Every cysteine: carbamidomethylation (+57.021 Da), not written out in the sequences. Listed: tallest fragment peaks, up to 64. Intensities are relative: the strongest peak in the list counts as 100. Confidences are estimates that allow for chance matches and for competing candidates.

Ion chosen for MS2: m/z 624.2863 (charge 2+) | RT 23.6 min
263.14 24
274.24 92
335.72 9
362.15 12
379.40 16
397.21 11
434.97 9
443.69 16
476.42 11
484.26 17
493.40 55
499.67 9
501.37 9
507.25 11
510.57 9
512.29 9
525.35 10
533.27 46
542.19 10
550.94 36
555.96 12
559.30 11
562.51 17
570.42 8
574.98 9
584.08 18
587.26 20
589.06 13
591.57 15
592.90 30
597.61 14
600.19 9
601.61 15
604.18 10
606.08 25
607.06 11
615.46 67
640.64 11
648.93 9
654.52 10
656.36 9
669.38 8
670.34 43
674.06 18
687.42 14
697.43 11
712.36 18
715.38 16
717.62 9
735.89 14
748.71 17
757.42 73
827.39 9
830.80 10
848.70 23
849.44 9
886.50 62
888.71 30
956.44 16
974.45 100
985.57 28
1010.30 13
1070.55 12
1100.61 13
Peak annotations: 274.24 y2; 476.42 y4; 533.27 y5; 670.34 y6; 335.72 y6^2+; 757.42 y7; 379.40 y7^2+; 886.50 y8; 985.57 y9; 493.40 y9^2+; 1100.61 y10; 550.94 y10^2+; 263.14 b2; 362.15 b3; 715.38 b6; 974.45 b9; 697.43 b6-H2O; 956.44 b9-H2O; 615.46 p-H2O^2+
ID: FDVESHGSDVR (near certain)
Modified residues: none
Calculated mass: 1246.5578 Da
Error: +0.2 ppm
Matched intensity: 55%
Bond coverage: 8 of 10
Observed mass: 1246.558 Da
Residues whose order the peaks leave open: S8-D9, V10-R11

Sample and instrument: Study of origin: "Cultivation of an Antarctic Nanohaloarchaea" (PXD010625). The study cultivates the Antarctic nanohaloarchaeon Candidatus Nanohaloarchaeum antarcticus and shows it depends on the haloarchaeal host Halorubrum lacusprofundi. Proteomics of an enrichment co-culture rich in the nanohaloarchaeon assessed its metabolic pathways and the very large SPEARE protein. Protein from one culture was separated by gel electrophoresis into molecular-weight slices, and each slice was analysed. Experimental condition: run type: fraction series; organism: Candidatus Nanohaloarchaeum antarcticus with Halorubrum lacusprofundi (enrichment co-culture); material: cells (whole cell protein extract); extract: SDS-PAGE gel slice, in-gel trypsin digest; fraction: gel slice 175-315 kDa. The digesting enzyme was trypsin. Spectra from Orbitrap Fusion Lumos. Fragment tolerance: 0.5 m/z.